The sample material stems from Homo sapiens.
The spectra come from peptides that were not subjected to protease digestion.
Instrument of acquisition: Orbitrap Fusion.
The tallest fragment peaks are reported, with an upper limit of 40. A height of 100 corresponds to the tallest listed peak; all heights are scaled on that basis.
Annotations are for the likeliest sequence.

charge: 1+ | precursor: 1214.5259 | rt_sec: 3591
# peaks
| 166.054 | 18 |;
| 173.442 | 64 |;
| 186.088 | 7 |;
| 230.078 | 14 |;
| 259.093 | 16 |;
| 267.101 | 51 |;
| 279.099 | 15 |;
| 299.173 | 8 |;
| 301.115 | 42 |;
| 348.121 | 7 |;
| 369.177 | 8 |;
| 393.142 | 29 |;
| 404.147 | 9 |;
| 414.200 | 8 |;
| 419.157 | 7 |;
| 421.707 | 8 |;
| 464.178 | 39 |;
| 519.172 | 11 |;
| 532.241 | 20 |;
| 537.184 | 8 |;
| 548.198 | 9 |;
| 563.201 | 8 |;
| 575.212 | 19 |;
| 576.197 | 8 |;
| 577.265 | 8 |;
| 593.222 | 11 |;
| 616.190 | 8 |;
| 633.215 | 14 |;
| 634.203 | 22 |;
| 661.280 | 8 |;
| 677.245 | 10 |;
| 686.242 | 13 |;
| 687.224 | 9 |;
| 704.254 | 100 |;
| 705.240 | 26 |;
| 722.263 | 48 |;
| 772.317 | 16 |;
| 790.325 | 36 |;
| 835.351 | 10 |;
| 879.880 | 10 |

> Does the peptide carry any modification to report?
Yep: oxidation on M10.

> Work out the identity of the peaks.
166.054 = y1+ +M[Oxidation] | 267.101 = y2+ +T | 259.093 = b2+ +EE | 537.184 = b4+ +YD | 722.263 = b6+ +NA | 835.351 = b7+ +I | 633.215 = b5-H2O+ | 634.203 = b5-NH3+ | 704.254 = b6-H2O+ | 705.240 = b6-NH3+ | 299.173 = NAI internal | 301.115 = DNA internal | 393.142 = YDN internal | 414.200 = DNAI internal | 464.178 = YDNA internal

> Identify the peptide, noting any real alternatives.
EEYDNAIITM[Oxidation] (confidence 99%)

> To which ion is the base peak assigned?
The peak at m/z 704.254 is assigned to b6-H2O+, which represents the first 6 residues (EEYDNA), charge 1+ after loss of water.

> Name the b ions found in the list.
b2, b4, b6 and b7.

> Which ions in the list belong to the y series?
y1 and y2.